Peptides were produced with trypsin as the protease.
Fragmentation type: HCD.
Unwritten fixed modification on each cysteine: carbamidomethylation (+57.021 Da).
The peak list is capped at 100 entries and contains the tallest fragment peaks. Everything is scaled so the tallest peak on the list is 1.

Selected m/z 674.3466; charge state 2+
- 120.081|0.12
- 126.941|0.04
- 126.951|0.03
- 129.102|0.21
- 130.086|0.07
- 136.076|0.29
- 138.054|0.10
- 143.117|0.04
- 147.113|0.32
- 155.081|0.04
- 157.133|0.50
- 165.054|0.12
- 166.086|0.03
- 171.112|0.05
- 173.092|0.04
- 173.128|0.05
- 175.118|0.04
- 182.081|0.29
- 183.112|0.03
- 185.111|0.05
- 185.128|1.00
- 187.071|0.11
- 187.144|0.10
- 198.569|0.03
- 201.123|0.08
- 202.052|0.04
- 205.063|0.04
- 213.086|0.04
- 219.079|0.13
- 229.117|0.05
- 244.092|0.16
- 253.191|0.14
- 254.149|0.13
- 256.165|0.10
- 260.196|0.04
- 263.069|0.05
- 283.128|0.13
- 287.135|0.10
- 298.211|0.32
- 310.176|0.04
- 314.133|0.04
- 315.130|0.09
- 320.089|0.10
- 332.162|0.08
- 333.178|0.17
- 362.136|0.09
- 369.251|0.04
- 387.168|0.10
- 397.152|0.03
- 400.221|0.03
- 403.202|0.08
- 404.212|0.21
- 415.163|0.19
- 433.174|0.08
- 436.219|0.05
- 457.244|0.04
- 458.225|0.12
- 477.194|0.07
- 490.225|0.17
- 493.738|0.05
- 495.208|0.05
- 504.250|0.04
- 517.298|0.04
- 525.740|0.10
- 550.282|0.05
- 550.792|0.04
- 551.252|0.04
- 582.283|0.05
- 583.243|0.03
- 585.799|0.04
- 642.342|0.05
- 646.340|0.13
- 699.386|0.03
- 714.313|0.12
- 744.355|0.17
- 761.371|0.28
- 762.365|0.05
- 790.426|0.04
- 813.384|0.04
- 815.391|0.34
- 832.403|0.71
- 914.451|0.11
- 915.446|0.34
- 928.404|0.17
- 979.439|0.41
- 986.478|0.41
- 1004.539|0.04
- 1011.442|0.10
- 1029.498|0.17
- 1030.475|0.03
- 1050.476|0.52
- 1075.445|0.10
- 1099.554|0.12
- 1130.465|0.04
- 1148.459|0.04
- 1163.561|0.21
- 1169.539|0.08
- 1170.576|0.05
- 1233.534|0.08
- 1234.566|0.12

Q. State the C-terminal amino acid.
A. Residue: lysine (K).

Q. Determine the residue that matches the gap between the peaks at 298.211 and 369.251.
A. Gap of 71.040 observed, consistent with residue mass 71.037 for alanine (A).

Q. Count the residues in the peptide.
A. It contains 13 residues.

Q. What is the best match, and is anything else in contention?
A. IALAM[+15.9949]ADEIAGEK
Certainty: high

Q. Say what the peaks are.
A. 129.102: y1-H2O; 130.086: y1-NH3; 147.113: y1; 157.133: a2; 185.128: b2; 187.071: internal AD; 219.079: internal AM[+15.9949]; 256.165: internal ALA; 298.211: b3; 332.162: internal LAM[+15.9949]; 333.178: y3; 369.251: b4; 403.202: internal ALAM[+15.9949]; 404.212: y4; 458.225: y9-CH4SO²⁺; 490.225: y9²⁺; 517.298: y5; 525.740: y10²⁺; 550.282: y11-CH4SO²⁺; 582.283: y11²⁺; 642.342: precursor-CH4SO²⁺; 646.340: y6; 761.371: y7; 813.384: b8-H2O; 832.403: y8; 915.446: y9-CH4SO; 979.439: y9; 986.478: y10-CH4SO; 1050.476: y10; 1163.561: y11
Probably co-isolated: IGM[+15.9949]DVAASEFYK, charge 2, m/z 673.82; its peaks: 171.112: b2; 310.176: y2; 433.174: b4; 457.244: y3; 744.355: y6; 815.391: y7